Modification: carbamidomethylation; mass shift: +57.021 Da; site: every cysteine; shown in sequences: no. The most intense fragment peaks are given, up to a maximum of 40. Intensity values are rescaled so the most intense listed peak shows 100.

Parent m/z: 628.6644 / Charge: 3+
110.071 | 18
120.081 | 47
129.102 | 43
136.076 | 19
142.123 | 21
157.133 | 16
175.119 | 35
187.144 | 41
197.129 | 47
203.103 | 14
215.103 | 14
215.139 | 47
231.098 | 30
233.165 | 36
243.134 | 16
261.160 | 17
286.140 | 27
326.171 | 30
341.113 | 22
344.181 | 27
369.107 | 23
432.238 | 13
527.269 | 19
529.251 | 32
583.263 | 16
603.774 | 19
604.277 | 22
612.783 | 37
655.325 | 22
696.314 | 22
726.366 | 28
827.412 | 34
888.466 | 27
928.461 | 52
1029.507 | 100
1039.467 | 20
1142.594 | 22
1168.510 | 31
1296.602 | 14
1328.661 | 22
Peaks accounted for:
mz,ion
110.071,imm(H)
175.119,y1+
187.144,a2+
197.129,b2-H2O+
203.103,int(TT)
215.103,int(VD)
215.139,b2+
231.098,int(TE)
243.134,int(EI)
286.140,int(VDA)
326.171,b3-H2O+
344.181,b3+
527.269,y4+
655.325,y5+
726.366,y6+
827.412,y7+
928.461,y8+
1029.507,y9+
1142.594,y10+
1328.661,y12+
Possible sequences:
#1 ITEIVDAITTTAQSHQR | 99%
Chemical formula: C79H134N24O29 | Mass error: -1.8 ppm | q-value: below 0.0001 | Order taken from the database: I1-T2, I4-V5, D6-A7, S14-Q16

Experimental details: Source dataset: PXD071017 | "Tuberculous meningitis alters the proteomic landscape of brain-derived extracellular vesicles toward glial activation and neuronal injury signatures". Source species: Oryctolagus cuniculus. Experimental condition: material: brain-derived extracellular vesicles. Protease used: trypsin. Instrument = Orbitrap Exploris 240.